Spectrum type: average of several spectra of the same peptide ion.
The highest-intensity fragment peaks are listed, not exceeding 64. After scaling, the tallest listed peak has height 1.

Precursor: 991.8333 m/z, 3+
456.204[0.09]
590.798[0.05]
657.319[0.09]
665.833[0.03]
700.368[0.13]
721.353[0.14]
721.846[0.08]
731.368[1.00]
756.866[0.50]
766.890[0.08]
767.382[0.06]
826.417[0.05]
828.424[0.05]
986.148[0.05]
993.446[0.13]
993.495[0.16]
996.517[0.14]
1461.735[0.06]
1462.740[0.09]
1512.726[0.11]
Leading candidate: SPSPSPPPPAQAQAQAPPSPSPAQPLEWR
Match probability: 0.90
Modifications: none
Formula: C133H201N37O41
Share of listed intensity explained: 62%
Residues the ladder does not order: S1-S5, P6-Q15, P17-S19, P20-S21, P22-A23, P25-R29
Explained peaks: 456.204 b5, 590.798 y10(2+), 700.368 y5, 731.368 y13(2+), 766.890 y14(2+), 767.382 y14(2+) isotope, 828.424 y6, 986.148 prec-NH3(3+), 996.517 y8, 1461.735 y13, 1462.740 y13 isotope, 1512.726 b16

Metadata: Sample source (organism): Zea mays. The method of fragmentation was CID.